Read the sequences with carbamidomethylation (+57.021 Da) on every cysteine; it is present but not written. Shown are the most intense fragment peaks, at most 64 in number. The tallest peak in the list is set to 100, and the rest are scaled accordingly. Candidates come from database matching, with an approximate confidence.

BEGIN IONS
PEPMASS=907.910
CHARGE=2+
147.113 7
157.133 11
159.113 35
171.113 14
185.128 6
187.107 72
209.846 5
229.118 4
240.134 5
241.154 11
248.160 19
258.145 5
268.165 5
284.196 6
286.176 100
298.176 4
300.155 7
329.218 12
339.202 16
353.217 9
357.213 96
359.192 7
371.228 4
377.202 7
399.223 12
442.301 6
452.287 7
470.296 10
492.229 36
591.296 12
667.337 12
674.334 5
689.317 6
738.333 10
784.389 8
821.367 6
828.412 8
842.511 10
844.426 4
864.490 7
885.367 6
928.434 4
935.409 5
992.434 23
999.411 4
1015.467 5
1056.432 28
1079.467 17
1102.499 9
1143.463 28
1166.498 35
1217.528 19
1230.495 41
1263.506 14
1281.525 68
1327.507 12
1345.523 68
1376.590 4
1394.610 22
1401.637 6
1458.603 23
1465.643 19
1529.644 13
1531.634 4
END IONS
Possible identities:
1. SVVAIDSSGNM[Oxidation]M[Oxidation]VDETK (0.99)
PTMs: oxidation on M11 and oxidation on M12; Backbone bonds with an ion: 15 of 16; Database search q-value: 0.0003; From protein: Elongation factor 2 (fusA, A0A060HQK7)
What each peak is: y1 147.113; int(AI-CO) 157.133; a2 159.113; int(VA) 171.113; int(AI) 185.128; b2 187.107; int(ID) 229.118; y2 248.160; b3-H2O 268.165; int(VAI) 284.196; b3 286.176; int(AID) 300.155; a4 329.218; b4-H2O 339.202; b4 357.213; y3-H2O 359.192; y3 377.202; int(VAID) 399.223; a5 442.301; b5-H2O 452.287; b5 470.296; y4 492.229; y5 591.296; y6-CH4SO 674.334; y6 738.333; y7-CH4SO 821.367; y7 885.367; y8-CH4SO 935.409; y9-CH4SO 992.434; y8 999.411; y9 1056.432; y10-CH4SO 1079.467; y10 1143.463; y11-CH4SO 1166.498; y11 1230.495; y12-CH4SO 1281.525; y12-H2O 1327.507; y12 1345.523; y13-CH4SO 1394.610; y13 1458.603; y14-CH4SO 1465.643; y14 1529.644

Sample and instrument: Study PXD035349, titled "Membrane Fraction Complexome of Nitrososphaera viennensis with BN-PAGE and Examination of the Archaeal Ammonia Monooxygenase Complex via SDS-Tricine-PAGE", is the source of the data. Organism of origin: Nitrososphaera viennensis EN76. Sample details: strain: EN76; material: membrane fraction; medium: freshwater medium with ammonium chloride and pyruvate; setting: continuous bioreactor culture; extract: n-dodecyl-beta-D-maltoside solubilised membrane proteins, gel bands. Proteins were cut into peptides with trypsin. Instrument of acquisition: Q Exactive HF. The peak lists were processed by MaxQuant, which moves fragments of known charge to their 1+ m/z.